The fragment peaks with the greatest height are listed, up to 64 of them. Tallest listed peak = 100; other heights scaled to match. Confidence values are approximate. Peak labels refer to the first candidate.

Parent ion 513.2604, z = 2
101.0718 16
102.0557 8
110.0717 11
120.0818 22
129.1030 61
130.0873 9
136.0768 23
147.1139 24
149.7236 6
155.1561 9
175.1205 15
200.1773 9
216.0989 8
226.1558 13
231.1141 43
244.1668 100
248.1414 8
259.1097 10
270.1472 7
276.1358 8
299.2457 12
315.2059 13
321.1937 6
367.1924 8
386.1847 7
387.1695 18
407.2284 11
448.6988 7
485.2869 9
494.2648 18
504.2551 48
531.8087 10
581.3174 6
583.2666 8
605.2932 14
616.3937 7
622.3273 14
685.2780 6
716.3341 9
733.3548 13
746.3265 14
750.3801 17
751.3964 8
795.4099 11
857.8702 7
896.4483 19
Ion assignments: 147.1139 = y1, 244.1668 = y2, 407.2284 = y3, 494.2648 = y4, 622.3273 = y5, 750.3801 = y6, 276.1358 = b2, 129.1030 = y1-H2O, 130.0873 = y1-NH3, 226.1558 = y2-H2O, 605.2932 = y5-NH3, 733.3548 = y6-NH3, 259.1097 = b2-NH3, 386.1847 = b3-H2O, 387.1695 = b3-NH3, 101.0718 = a1, 248.1414 = a2, 504.2551 = parent-H2O^2+, 216.0989 = internal QS, 120.0818 = F immonium, 136.0768 = Y immonium
Peptide matches: {"QFQQSYPK": "near certain"}
Mods: none
Molecular formula: C47H68N12O14
Error: +8.2 ppm
Cleavages seen: 6 of 7
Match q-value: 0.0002
Residues the ladder does not order: Q1-F2

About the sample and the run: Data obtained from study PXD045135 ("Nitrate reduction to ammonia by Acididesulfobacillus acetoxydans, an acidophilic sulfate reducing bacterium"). Source organism: Acididesulfobacillus acetoxydans. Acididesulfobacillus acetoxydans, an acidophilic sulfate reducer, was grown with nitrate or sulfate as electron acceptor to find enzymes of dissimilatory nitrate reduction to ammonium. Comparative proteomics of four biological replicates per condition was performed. Sample conditions: strain: DSM 29876; material: cells; medium: anoxic basal medium with glycerol and yeast extract; time: mid-exponential phase; treatment: nitrate as electron acceptor (20 mM nitrate). Protein digestion was performed with trypsin. Which instrument and fragmentation? Orbitrap Exploris 480 and HCD.